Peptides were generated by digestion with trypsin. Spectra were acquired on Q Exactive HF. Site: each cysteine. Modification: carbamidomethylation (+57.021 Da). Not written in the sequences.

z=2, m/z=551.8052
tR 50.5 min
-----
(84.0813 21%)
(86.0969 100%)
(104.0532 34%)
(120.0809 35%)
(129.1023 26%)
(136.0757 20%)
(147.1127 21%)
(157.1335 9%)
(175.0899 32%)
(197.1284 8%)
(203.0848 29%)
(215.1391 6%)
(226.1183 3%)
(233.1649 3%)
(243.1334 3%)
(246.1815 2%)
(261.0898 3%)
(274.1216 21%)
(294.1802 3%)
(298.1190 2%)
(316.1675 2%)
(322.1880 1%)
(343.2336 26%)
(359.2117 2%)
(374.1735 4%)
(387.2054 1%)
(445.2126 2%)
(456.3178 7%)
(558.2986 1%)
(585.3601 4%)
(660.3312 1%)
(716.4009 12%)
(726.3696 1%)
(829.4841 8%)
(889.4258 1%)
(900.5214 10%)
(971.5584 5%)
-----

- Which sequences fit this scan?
  1. MAALMELPVK - 0.99

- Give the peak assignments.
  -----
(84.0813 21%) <K-NH3 immonium>
(86.0969 100%) <L/I immonium>
(104.0532 34%) <M immonium>
(120.0809 35%) <none>
(129.1023 26%) <y1-H2O>
(136.0757 20%) <none>
(147.1127 21%) <y1>
(157.1335 9%) <none>
(175.0899 32%) <a2>
(197.1284 8%) <int. PV>
(203.0848 29%) <b2>
(215.1391 6%) <int. EL-CO>
(226.1183 3%) <none>
(233.1649 3%) <none>
(243.1334 3%) <int. EL>
(246.1815 2%) <y2>
(261.0898 3%) <int. ME>
(274.1216 21%) <b3>
(294.1802 3%) <none>
(298.1190 2%) <none>
(316.1675 2%) <int. ALM>
(322.1880 1%) <none>
(343.2336 26%) <y3>
(359.2117 2%) <a4>
(374.1735 4%) <int. LME>
(387.2054 1%) <b4>
(445.2126 2%) <int. ALME>
(456.3178 7%) <y4>
(558.2986 1%) <none>
(585.3601 4%) <y5>
(660.3312 1%) <none>
(716.4009 12%) <y6>
(726.3696 1%) <none>
(829.4841 8%) <y7>
(889.4258 1%) <none>
(900.5214 10%) <y8>
(971.5584 5%) <y9>
-----

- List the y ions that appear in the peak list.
  y1, y2, y3, y4, y5, y6, y7, y8 and y9.

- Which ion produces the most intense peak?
  m/z 86.0969 corresponds to L/I immonium, i.e. the immonium ion of leucine or isoleucine.

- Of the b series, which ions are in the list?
  b2, b3 and b4.

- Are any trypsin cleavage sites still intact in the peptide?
  No missed sites.